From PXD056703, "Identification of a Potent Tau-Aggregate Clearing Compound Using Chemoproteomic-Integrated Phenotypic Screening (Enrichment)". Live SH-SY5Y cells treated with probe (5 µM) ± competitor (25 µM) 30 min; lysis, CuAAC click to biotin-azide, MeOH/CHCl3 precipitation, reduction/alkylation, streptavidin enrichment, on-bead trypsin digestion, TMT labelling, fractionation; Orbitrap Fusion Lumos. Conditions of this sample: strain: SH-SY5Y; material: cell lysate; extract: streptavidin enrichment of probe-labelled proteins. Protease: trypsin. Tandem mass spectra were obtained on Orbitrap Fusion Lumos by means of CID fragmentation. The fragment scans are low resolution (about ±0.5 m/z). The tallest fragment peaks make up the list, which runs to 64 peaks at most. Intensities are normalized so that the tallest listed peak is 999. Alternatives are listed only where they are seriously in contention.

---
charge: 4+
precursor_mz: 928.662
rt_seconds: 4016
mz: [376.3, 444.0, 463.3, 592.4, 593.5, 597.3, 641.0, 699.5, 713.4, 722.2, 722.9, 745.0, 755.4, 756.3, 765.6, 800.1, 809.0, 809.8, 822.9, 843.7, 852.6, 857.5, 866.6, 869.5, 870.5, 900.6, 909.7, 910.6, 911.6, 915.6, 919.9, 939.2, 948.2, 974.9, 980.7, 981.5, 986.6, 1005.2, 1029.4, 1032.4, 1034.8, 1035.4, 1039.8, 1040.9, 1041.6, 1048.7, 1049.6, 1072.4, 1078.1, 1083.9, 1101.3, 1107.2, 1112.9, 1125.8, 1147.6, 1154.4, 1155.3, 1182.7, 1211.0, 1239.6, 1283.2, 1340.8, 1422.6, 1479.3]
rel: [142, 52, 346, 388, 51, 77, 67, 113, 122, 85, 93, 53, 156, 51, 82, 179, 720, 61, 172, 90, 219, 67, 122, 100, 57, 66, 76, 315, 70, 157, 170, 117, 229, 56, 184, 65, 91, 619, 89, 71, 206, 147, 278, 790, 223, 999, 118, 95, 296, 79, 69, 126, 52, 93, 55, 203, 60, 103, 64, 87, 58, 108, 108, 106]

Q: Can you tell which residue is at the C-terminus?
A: Lysine [K].

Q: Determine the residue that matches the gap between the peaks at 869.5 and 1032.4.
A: The step is 162.9; tyrosine (Y) has residue mass 163.1 and matches it.

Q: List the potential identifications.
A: [TMT6plex]-GYNHGQGSYSYSNSYNSPGGGGGSDYNYESK[TMT6plex]
Confidence: firm, 99%

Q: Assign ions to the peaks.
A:
y_1+: 376.3
b_6++: 444.0
y_2+: 463.3
y_3+: 592.4
y_3+ iso1: 593.5
b_9++: 597.3
b_10++: 641.0
y_4+: 755.4
y_4+ iso1: 756.3
y_14++: 809.0
b_13++: 822.9
y_15++: 852.6
b_14++: 866.6
y_5+: 869.5
y_5+ iso1: 870.5
y_16-H2O++: 900.6
y_16++: 909.7
b_15++: 948.2
b_16++: 1005.2
y_6+: 1032.4
y_18++: 1034.8
b_17++: 1048.7
b_19++: 1125.8
y_7+: 1147.6
b_20++: 1154.4
b_21++: 1182.7
b_22++: 1211.0
b_23++: 1239.6
b_24++: 1283.2
b_25++: 1340.8
b_27++: 1479.3

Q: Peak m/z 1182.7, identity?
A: The signal at m/z 1182.7 corresponds to b_21++, namely the first 21 residues (GYNHGQGSYSYSNSYNSPGGG), charge 2+.